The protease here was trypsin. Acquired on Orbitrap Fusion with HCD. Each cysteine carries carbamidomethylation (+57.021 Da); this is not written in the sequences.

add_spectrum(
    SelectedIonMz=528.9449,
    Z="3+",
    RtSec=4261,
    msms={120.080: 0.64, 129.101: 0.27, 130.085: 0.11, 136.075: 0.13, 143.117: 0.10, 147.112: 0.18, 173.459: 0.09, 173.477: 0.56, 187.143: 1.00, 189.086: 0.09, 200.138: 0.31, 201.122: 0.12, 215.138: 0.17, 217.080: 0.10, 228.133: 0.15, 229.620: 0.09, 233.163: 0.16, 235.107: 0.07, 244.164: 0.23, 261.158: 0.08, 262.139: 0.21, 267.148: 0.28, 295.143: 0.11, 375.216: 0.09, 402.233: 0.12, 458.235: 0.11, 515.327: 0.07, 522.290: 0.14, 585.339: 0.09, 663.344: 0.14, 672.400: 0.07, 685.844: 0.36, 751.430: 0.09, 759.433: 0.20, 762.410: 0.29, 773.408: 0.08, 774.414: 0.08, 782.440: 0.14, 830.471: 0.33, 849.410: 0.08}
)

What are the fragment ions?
{"immonium F": 120.08, "y1-H2O": 129.10, "y1-NH3": 130.09, "y1": 147.11, "a2": 187.14, "b2": 215.14, "y2": 262.14, "y3": 375.22, "y4": 522.29, "y11++": 685.84, "y6": 782.44}

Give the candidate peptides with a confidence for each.
1. TLSEDEKFLFLDK 0.99

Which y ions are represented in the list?
y1, y2, y3, y4, y6 and y11.